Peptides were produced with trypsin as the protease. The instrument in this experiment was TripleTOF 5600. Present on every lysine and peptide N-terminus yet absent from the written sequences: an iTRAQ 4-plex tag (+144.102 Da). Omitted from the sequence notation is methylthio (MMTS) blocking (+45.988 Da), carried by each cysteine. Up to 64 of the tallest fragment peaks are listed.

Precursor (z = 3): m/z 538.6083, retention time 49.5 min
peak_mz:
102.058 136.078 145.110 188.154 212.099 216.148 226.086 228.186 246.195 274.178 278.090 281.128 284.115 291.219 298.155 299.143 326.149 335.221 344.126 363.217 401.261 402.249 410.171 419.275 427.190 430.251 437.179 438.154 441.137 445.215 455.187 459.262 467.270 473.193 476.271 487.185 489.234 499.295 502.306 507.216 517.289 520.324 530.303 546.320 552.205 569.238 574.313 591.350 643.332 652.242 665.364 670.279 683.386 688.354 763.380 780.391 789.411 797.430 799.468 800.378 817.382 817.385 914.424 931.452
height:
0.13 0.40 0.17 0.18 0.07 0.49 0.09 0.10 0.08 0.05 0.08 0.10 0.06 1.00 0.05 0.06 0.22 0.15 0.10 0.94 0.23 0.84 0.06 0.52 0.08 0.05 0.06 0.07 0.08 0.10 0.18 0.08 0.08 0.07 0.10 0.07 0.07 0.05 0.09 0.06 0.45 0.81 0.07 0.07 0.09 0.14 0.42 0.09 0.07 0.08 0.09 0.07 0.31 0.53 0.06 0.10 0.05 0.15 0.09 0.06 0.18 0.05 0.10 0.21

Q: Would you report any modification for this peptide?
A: No, nothing to report.

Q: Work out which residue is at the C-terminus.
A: Lysine, K.

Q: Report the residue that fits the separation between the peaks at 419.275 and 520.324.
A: Between the peaks lies a gap of 101.049, matching threonine (T), for which the residue mass is 101.048.

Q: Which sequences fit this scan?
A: AFPGGNENYTQK
Chance of being right: 99%
Other possibilities: none close

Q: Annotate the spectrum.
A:
136.078  imm Y
145.110  intact tag
188.154  a1
216.148  b1
291.219  y1
326.149  int PGGN
335.221  a2
363.217  b2
402.249  y2-NH3
419.275  y2
455.187  int PGGNE
502.306  y3-H2O
517.289  b4
520.324  y3
546.320  a5
569.238  int PGGNEN
574.313  b5
683.386  y4
688.354  b6
797.430  y5
800.378  b7-NH3
914.424  b8-NH3
931.452  b8

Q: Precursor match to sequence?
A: -3.6 ppm, based on a calculated m/z of 538.6102.

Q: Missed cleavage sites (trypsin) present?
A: None were missed.

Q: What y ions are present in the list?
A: y1, y2, y3, y4 and y5.

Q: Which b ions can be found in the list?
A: b1, b2, b4, b5, b6 and b8.